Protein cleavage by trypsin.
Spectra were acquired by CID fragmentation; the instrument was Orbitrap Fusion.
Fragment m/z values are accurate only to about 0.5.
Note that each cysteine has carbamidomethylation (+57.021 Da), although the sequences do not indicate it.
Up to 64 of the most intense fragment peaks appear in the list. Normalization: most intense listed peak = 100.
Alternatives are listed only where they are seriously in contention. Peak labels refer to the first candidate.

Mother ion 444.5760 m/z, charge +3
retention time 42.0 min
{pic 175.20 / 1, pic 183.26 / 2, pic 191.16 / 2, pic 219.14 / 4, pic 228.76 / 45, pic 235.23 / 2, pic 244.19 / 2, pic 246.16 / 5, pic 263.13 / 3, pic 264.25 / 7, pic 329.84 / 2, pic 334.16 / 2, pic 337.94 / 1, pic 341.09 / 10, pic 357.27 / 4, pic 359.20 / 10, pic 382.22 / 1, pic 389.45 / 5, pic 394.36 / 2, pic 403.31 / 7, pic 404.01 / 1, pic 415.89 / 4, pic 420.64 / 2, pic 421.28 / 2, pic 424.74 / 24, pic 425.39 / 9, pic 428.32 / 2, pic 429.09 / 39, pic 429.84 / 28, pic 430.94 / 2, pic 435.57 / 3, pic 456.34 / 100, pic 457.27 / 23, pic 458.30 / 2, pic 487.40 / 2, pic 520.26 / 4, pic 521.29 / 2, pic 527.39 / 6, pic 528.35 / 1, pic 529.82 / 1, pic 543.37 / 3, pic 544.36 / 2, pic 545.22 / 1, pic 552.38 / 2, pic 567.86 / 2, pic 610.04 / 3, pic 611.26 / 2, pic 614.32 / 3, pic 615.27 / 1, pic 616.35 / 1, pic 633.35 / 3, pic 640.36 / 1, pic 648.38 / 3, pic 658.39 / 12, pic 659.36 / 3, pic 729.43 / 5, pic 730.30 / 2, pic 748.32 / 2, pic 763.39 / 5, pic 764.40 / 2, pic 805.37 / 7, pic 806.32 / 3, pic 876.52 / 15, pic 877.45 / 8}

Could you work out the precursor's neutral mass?
Evaluating 3 × (m/z − 1.00728) gives 1330.706 Da.

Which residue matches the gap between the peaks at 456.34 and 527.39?
It works out to 71.05, which fits alanine (A) (residue mass 71.04).

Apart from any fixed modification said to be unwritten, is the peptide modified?
Modifications to report: none.

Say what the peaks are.
- 456.34: y4
- 228.76: y4(2+)
- 429.84: b8-H2O(2+)
- 457.27: y4+i
- 876.52: b8
- 658.39: b6
- 359.20: y3
- 877.45: b8+i
- 403.31: b7(2+)
- 805.37: b7
- 264.25: y5(2+)
- 527.39: y5
- 246.16: y2
- 357.27: b3
- 543.37: b5
- 659.36: b6+i
- 610.04: y11(2+)
- 806.32: b7+i
- 552.38: y10(2+)
- 528.35: y5+i

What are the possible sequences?
LDKGEDFAPLAR
Assignment confidence: 0.99